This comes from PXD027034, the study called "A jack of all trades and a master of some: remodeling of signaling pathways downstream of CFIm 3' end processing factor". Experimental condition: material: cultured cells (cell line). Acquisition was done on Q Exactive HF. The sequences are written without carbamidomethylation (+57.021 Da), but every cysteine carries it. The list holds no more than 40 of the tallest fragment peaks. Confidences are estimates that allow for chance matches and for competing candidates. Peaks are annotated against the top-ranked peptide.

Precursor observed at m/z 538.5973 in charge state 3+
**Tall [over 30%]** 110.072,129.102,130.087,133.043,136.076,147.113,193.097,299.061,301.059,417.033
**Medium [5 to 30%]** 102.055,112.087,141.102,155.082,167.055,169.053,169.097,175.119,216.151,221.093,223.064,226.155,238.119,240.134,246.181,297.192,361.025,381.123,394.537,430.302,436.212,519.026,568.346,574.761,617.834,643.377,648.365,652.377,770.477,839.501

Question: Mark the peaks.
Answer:
m/z 129.102: y1-H2O
m/z 130.087: y1-NH3
m/z 133.043: imm C(cam)
m/z 136.076: imm Y
m/z 147.113: y1
m/z 193.097: a2
m/z 221.093: b2
m/z 246.181: y2
m/z 297.192: int(PAK)
m/z 381.123: b3
m/z 430.302: y4
m/z 568.346: y11-H3PO4²⁺
m/z 648.365: y12-H3PO4²⁺
m/z 770.477: y7
m/z 839.501: y8-H3PO4

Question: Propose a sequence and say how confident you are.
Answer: GYCPAKS(ph)PKDLAVK (99%)

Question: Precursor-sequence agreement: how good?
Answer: The error is +1.0 ppm, given a calculated m/z of 538.5968.

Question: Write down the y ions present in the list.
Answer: y1, y2, y4 and y7.

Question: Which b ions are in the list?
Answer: b2 and b3.